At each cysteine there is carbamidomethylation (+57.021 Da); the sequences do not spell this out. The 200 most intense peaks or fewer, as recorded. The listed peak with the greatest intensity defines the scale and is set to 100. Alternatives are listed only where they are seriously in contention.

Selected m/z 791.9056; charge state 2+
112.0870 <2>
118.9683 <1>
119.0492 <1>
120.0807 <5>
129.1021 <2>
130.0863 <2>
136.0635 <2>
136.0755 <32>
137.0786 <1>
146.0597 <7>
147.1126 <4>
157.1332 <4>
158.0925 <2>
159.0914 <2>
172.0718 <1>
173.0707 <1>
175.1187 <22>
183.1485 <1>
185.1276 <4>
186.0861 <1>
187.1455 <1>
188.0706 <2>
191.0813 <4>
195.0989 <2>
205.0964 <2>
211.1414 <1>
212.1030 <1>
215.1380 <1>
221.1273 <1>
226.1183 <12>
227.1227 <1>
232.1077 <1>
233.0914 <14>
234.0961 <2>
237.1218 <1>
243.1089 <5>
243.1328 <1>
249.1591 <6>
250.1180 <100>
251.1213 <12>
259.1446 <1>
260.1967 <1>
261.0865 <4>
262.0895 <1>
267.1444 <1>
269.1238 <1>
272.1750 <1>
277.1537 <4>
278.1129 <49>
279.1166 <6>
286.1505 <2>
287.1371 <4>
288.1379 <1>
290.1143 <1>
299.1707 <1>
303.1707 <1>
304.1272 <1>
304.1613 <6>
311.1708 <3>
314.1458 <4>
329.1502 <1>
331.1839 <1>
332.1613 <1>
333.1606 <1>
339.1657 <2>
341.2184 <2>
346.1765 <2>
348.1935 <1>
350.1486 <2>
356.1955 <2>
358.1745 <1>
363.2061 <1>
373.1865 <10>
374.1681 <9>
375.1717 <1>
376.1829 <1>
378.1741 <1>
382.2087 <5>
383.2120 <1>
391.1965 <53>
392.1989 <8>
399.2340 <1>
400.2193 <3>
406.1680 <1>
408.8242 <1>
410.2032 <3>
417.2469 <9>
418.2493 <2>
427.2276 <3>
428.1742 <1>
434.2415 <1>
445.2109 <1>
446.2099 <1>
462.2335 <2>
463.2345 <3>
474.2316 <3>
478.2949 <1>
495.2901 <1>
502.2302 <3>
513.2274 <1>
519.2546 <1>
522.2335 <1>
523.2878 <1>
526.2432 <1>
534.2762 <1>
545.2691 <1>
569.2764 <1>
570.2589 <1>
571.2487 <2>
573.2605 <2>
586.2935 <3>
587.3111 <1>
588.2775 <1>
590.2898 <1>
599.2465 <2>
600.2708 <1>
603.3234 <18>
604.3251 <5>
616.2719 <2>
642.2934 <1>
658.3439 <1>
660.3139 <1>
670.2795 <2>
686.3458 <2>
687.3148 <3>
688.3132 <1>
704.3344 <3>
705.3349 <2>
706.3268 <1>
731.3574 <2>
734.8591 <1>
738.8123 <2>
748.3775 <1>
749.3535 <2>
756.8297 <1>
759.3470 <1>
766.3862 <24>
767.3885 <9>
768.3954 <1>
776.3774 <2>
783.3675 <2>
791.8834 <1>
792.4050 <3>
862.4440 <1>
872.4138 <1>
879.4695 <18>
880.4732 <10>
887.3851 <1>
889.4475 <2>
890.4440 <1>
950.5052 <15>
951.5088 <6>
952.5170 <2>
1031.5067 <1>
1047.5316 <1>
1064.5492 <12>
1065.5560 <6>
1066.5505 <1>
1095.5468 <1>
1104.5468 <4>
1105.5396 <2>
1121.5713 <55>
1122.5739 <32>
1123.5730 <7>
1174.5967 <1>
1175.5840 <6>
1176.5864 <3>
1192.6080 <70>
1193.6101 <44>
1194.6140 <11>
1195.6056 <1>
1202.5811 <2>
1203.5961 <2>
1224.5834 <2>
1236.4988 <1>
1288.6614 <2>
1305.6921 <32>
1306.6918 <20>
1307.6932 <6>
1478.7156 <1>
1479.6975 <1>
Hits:
1. NYLAGNALYWLER	99%
Modifications: none
Calculated monoisotopic mass: 1581.7940 Da
Intensity explained: 82%
Bond coverage: 11 of 12
Neutral mass: 1581.797 Da
Residues whose order the peaks leave open: N1-Y2
Annotated peaks: 175.1187 -> y1 +R | 304.1613 -> y2 +E | 417.2469 -> y3 +L | 603.3234 -> y4 +W | 766.3862 -> y5 +Y | 879.4695 -> y6 +L | 950.5052 -> y7 +A | 1064.5492 -> y8 +N | 1121.5713 -> y9 +G | 1192.6080 -> y10 +A | 1305.6921 -> y11 +L | 278.1129 -> b2 +NY | 391.1965 -> b3 +L | 462.2335 -> b4 +A | 519.2546 -> b5 +G | 704.3344 -> b7 +NA | 158.0925 -> y1-NH3 | 286.1505 -> y2-H2O | 287.1371 -> y2-NH3 | 399.2340 -> y3-H2O | 400.2193 -> y3-NH3 | 586.2935 -> y4-NH3 | 748.3775 -> y5-H2O | 749.3535 -> y5-NH3 | 862.4440 -> y6-NH3 | 1047.5316 -> y8-NH3 | 1104.5468 -> y9-NH3 | 1174.5967 -> y10-H2O | 1175.5840 -> y10-NH3 | 1288.6614 -> y11-NH3 | 261.0865 -> b2-NH3 | 373.1865 -> b3-H2O | 374.1681 -> b3-NH3 | 445.2109 -> b4-NH3 | 502.2302 -> b5-NH3 | 616.2719 -> b6-NH3 | 687.3148 -> b7-NH3 | 250.1180 -> a2 | 363.2061 -> a3 | 434.2415 -> a4 | 157.1332 -> int(LA-CO) | 172.0718 -> int(GN) | 185.1276 -> int(LA) | 186.0861 -> int(NA) | 215.1380 -> int(LE-CO) | 243.1089 -> int(AGN) | 243.1328 -> int(LE) | 249.1591 -> int(YL-CO) | 277.1537 -> int(YL) | 299.1707 -> int(NAL) | 314.1458 -> int(AGNA) | 348.1935 -> int(YLA) | 350.1486 -> int(YW) | 463.2345 -> int(LYW) | 112.0870 -> Imm-R-NH3 | 136.0755 -> Imm-Y | 159.0914 -> Imm-W | 137.0786 -> Imm-Y 13C | 251.1213 -> a2 13C | 262.0895 -> b2-NH3 13C | 279.1166 -> b2 13C | 288.1379 -> y2-NH3 13C | 375.1717 -> b3-NH3 13C | 392.1989 -> b3 13C | 418.2493 -> y3 13C | 604.3251 -> y4 13C | 688.3132 -> b7-NH3 13C | 705.3349 -> b7 13C | 767.3885 -> y5 13C | 768.3954 -> y5 13C2 | 880.4732 -> y6 13C | 951.5088 -> y7 13C | 952.5170 -> y7 13C2 | 1065.5560 -> y8 13C | 1066.5505 -> y8 13C2 | 1122.5739 -> y9 13C | 1123.5730 -> y9 13C2 | 1176.5864 -> y10-NH3 13C | 1193.6101 -> y10 13C | 1194.6140 -> y10 13C2 | 1306.6918 -> y11 13C | 1307.6932 -> y11 13C2

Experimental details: Cleaved with trypsin. Spectra were recorded on Q Exactive using HCD fragmentation.